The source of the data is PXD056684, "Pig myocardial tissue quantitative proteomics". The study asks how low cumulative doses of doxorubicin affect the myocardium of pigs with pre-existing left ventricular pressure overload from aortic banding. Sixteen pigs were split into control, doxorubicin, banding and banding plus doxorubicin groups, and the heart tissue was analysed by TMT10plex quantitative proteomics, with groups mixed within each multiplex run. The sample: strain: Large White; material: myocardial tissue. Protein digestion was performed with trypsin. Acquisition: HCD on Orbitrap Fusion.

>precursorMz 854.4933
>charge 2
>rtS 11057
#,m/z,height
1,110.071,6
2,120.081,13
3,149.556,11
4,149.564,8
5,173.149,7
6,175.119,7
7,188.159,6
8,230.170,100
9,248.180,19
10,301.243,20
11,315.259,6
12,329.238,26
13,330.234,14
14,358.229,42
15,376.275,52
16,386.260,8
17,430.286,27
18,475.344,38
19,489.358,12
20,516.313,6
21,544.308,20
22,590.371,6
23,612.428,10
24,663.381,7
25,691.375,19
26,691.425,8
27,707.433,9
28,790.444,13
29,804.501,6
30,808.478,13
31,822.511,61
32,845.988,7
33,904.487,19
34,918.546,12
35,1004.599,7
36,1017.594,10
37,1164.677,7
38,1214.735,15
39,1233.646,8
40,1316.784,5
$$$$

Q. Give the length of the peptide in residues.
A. Residues: 10.

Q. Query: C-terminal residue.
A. Lysine, symbol K.

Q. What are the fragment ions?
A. 376.28 [y1], 475.34 [y2], 590.37 [y3], 691.43 [y4], 804.50 [y5], 918.55 [y6], 1164.68 [y8], 358.23 [b1], 544.31 [b2], 691.38 [b3], 790.44 [b4], 904.49 [b5], 1233.65 [b8], 330.23 [a1], 516.31 [a2], 663.38 [a3], 845.99 [prec-NH3^2], 120.08 [immonium F], 230.17 [whole tag]

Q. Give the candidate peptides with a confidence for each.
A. {"(tmt)-QWFVNITDVK(tmt)": "99%"}